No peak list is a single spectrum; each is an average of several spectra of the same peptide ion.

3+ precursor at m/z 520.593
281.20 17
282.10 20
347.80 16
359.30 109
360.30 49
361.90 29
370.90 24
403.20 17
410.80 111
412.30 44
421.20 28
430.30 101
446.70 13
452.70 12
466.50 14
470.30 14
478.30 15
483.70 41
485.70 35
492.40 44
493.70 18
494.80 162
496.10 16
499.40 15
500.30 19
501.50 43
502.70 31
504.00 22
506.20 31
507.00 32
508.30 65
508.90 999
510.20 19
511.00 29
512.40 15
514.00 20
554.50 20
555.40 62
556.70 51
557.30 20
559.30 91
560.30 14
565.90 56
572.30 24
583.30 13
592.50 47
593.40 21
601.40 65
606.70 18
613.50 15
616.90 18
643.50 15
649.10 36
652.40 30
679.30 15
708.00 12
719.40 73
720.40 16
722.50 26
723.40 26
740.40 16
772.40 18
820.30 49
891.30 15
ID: QKAPFPATC(cam)EAPSR
Confidence: 99%
PTMs: carbamidomethylation on C9
Calculated mass: 1558.7562 Da
Order taken from the database: Q1-F5, P6-A7, P12-R14
Interpreted peaks:
281.20 17 ?
282.10 20 ?
347.80 16 ?
359.30 109 y3+
360.30 49 ?
361.90 29 ?
370.90 24 b7++
403.20 17 ?
410.80 111 y7++
412.30 44 ?
421.20 28 ?
430.30 101 y4+
446.70 13 ?
452.70 12 ?
466.50 14 ?
470.30 14 ?
478.30 15 ?
483.70 41 ?
485.70 35 ?
492.40 44 ?
493.70 18 ?
494.80 162 y9++
496.10 16 ?
499.40 15 ?
500.30 19 ?
501.50 43 b9++
502.70 31 ?
504.00 22 ?
506.20 31 ?
507.00 32 ?
508.30 65 ?
508.90 999 ?
510.20 19 ?
511.00 29 ?
512.40 15 ?
514.00 20 ?
554.50 20 ?
555.40 62 b5-NH3+
556.70 51 ?
557.30 20 ?
559.30 91 y5+
560.30 14 y5+ M+1
565.90 56 b10++
572.30 24 b5+
583.30 13 ?
592.50 47 ?
593.40 21 ?
601.40 65 b11++
606.70 18 ?
613.50 15 ?
616.90 18 ?
643.50 15 ?
649.10 36 ?
652.40 30 ?
679.30 15 ?
708.00 12 ?
719.40 73 y6+
720.40 16 y6+ M+1
722.50 26 ?
723.40 26 ?
740.40 16 ?
772.40 18 ?
820.30 49 ?
891.30 15 ?

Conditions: The sample was taken from Rattus norvegicus. Note that fragmentation was by CID. MS2 resolution: low (0.5 m/z tolerance).